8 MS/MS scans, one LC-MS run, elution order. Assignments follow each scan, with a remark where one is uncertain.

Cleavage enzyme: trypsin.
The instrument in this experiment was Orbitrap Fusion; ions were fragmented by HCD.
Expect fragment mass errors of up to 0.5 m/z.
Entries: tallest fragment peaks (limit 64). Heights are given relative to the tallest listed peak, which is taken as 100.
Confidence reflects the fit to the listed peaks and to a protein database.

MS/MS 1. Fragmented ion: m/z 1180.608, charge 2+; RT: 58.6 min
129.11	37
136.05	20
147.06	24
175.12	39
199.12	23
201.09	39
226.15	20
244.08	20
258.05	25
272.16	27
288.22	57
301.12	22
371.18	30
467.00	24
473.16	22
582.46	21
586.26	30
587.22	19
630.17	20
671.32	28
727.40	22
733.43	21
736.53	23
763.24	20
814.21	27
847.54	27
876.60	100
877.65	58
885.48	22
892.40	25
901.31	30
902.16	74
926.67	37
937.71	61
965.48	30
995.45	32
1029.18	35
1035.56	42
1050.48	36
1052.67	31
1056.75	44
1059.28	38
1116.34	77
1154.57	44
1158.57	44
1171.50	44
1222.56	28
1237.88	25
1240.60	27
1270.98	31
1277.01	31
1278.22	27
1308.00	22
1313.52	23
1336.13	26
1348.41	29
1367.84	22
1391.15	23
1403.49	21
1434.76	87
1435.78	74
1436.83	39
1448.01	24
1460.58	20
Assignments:
* 175.12 = y1
* 288.22 = y2
* 1056.75 = y9
* 1313.52 = y11
* 995.45 = y18++
* 201.09 = b2
* 371.18 = b4
* 1403.49 = b14
* 272.16 = a3
* 671.32 = a8
* 1171.50 = precursor-H2O++
* 136.05 = Y immonium
Possible identities:
1. TVVADGVGQGYKEVQEISPN(+0.98)LR, 65%
2. TVVADGVGQGYKEVQ(+0.98)EISPNLR, 10%
Same sequence; the site is what is uncertain.
Precursor neutral mass: 2359.201 Da

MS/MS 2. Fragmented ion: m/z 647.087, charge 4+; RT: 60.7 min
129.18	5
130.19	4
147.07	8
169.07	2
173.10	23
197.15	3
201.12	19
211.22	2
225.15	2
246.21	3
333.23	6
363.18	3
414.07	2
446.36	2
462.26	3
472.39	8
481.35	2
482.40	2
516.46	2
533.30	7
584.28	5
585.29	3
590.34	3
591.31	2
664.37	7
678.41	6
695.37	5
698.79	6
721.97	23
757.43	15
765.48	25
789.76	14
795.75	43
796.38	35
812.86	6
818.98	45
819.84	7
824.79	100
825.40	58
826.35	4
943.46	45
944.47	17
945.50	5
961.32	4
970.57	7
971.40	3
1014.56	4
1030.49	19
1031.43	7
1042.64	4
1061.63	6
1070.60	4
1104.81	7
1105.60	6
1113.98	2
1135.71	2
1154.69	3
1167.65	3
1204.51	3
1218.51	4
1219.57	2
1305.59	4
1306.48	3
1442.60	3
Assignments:
* 147.07 = y1
* 246.21 = y2
* 333.23 = y3
* 446.36 = y4
* 533.30 = y5
* 1030.49 = y10
* 1167.65 = y11
* 584.28 = y11++
* 698.79 = y13++
* 1135.71 = y21++
* 757.43 = y21+++
* 795.75 = y22+++
* 824.79 = y23+++
* 201.12 = b2
* 1070.60 = b20++
* 789.76 = y22-H2O+++
* 818.98 = y23-H2O+++
* 1061.63 = b20-H2O++
* 173.10 = a2
* 943.46 = b9 or y9
* 1031.43 = y10 isotope
Possible identities:
1. ISN(+0.98)GEGVERVFQTHSPVVDSISVK, 80%
Precursor neutral mass: 2584.319 Da

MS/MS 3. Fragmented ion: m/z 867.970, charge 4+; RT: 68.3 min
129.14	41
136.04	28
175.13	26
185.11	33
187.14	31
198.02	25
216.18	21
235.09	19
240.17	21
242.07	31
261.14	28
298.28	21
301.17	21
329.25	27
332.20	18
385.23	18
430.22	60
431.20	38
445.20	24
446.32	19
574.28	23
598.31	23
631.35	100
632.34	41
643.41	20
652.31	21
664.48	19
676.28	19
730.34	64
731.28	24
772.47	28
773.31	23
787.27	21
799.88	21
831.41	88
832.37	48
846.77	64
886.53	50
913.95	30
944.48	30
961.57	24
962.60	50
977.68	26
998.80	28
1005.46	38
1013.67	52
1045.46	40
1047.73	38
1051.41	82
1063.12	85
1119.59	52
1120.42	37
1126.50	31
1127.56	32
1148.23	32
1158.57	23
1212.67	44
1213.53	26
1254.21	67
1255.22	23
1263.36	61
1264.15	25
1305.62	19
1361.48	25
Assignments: none
Possible identities: unknown
Precursor neutral mass: 3467.851 Da

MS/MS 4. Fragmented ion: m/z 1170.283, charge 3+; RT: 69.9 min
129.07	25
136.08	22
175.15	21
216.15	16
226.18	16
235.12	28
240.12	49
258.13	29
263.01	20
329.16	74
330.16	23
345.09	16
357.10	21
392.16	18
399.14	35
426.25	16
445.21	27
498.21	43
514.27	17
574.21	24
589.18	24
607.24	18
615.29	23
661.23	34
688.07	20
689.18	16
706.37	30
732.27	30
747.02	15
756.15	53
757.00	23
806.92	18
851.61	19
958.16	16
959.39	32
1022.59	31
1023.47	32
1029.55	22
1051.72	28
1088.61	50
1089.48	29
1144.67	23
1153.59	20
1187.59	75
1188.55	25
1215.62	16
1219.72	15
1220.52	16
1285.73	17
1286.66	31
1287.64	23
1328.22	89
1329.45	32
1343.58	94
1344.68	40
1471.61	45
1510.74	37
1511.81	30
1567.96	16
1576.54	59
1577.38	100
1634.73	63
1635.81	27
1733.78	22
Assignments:
* 514.27 = y5
* 615.29 = y6
* 1029.55 = y10
* 1285.73 = y12
* 1510.74 = y14
* 756.15 = y14++
* 1144.67 = y21++
* 1576.54 = y30++
* 258.13 = b3
* 357.10 = b4
* 1220.52 = b13
* 129.07 = y1-H2O
* 240.12 = b3-H2O
* 426.25 = a5
* 136.08 = Y immonium
* 1511.81 = y14 isotope
Possible identities:
1. LSGVPEGDVPGLVKGNTYLTPQQQTAELTGPVNK at M+1, 70%
2. LSGVPEGDVPGLVKGN(+0.98)TYLTPQQQTAELTGPVNK, 5%
3. LSGVPEGDVPGLVKGNTYLTPQQQ(+0.98)TAELTGPVNK, 5%
Precursor neutral mass: 3507.827 Da (M+1 peak)

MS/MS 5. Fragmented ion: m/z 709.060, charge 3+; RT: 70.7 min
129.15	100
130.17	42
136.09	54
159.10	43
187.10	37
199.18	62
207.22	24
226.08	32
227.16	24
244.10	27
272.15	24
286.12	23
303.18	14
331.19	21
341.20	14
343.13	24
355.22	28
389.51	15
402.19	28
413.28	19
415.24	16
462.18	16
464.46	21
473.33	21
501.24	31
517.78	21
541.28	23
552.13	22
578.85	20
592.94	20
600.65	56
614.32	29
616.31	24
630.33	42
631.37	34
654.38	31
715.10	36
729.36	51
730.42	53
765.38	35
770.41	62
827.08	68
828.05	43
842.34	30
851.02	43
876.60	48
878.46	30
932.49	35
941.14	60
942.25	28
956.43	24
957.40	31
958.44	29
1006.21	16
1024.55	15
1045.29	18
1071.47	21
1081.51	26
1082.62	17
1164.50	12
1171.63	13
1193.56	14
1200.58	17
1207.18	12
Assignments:
* 244.10 = y2
* 473.33 = y4
* 402.19 = y7++
* 226.08 = b2
* 464.46 = b9++
* 1024.55 = b10
* 941.14 = b18++
* 129.15 = y1-H2O
* 355.22 = y3-NH3
* 517.78 = b15+++ or y15-H2O+++
Possible identities:
1. KPQTTAKATPAEPKTTTQPK at M+1, 40%
Precursor neutral mass: 2124.158 Da (M+1 peak)

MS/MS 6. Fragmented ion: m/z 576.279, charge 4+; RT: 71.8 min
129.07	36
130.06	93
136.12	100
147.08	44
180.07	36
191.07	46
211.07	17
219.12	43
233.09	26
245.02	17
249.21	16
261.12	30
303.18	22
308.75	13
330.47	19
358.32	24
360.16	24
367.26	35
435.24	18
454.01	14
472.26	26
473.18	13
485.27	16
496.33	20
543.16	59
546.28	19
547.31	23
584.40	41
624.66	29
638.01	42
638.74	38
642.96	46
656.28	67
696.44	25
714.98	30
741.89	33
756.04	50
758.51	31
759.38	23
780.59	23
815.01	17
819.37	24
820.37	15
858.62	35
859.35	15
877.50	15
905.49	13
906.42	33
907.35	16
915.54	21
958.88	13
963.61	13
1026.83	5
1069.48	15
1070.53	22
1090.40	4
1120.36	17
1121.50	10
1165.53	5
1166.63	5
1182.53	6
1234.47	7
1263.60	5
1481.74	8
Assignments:
* 147.08 = y1
* 472.26 = y4
* 543.16 = y5
* 819.37 = y7
* 906.42 = y8
* 1069.48 = y9
* 1182.53 = y10
* 191.07 = b1
* 211.07 = b3++
* 496.33 = b8++
* 1120.36 = b9
* 129.07 = y1-H2O
* 130.06 = y1-NH3
* 1165.53 = y10-NH3
* 859.35 = b7-NH3
* 815.01 = b13-H2O++
* 656.28 = y6 or y11++
* 136.12 = Y immonium
* 820.37 = y7 isotope
* 907.35 = y8 isotope
* 1121.50 = b9 isotope
Possible identities:
1. (+43.01)-M(+15.99)KTIEVDDELYSYIASHTK, 85%
Mods: carbamylation on the N-terminus and oxidation on M1
Calculated monoisotopic mass: 2301.0835 Da
Precursor neutral mass: 2301.087 Da

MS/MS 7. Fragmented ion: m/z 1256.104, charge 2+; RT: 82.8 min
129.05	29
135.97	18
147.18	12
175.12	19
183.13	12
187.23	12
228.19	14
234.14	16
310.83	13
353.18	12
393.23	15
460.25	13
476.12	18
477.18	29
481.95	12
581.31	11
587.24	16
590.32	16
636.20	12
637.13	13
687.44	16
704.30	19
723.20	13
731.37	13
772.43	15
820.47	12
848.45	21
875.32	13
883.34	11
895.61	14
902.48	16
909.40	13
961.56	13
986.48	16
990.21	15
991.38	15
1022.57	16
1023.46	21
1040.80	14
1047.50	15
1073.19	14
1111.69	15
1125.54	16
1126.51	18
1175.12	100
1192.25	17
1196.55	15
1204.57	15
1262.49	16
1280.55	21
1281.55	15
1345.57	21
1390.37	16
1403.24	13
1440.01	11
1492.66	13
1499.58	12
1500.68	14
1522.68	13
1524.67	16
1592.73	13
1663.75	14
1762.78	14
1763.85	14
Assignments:
* 147.18 = y1
* 234.14 = y2
* 477.18 = y4
* 590.32 = y5
* 704.30 = y6
* 1023.46 = y9
* 1280.55 = y11
* 1592.73 = y14
* 1663.75 = y15
* 1762.78 = y16
* 636.20 = b6
* 848.45 = b8
* 129.05 = y1-H2O
* 731.37 = b7-H2O
* 902.48 = b9-NH3
* 820.47 = a8
* 1281.55 = y11 isotope
* 1763.85 = y16 isotope
Possible identities:
1. FSSQGEIVAALQEQGFDNINQ(+0.98)SK, 65%
2. FSSQGEIVAALQEQGFDNIN(+0.98)QSK, 30%
Same sequence; the site is what is uncertain.
Precursor neutral mass: 2510.193 Da

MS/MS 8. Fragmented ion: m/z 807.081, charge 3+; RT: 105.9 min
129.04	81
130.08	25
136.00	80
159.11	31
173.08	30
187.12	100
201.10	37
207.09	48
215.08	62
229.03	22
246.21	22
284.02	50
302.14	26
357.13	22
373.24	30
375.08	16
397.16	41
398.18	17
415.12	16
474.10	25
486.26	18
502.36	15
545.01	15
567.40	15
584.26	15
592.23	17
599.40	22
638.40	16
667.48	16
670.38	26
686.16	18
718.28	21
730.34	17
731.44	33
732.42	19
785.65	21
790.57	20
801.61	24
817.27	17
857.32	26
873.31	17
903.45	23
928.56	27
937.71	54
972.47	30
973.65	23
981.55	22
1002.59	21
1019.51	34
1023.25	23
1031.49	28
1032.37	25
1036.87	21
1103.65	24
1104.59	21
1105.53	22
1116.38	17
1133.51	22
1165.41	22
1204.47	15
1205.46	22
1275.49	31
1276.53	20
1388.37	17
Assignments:
* 246.21 = y2
* 375.08 = y3
* 731.44 = y6
* 903.45 = y8
* 1133.51 = y10
* 567.40 = y10++
* 1204.47 = y11
* 1275.49 = y12
* 638.40 = y12++
* 937.71 = y17++
* 215.08 = b2
* 302.14 = b3
* 415.12 = b4
* 1031.49 = b9
* 1023.25 = b19++
* 129.04 = y1-H2O
* 357.13 = y3-H2O
* 928.56 = y17-H2O++
* 284.02 = b3-H2O
* 397.16 = b4-H2O
* 599.40 = b11-H2O++
* 187.12 = a2
* 159.11 = W immonium
* 732.42 = y6 isotope
* 1276.53 = y12 isotope
Possible identities:
1. DVSIMPFKIIAADN(+0.98)GDAWVEVK, 95%
Mods: deamidation on N14
Calculated monoisotopic mass: 2418.2141 Da
Precursor neutral mass: 2418.221 Da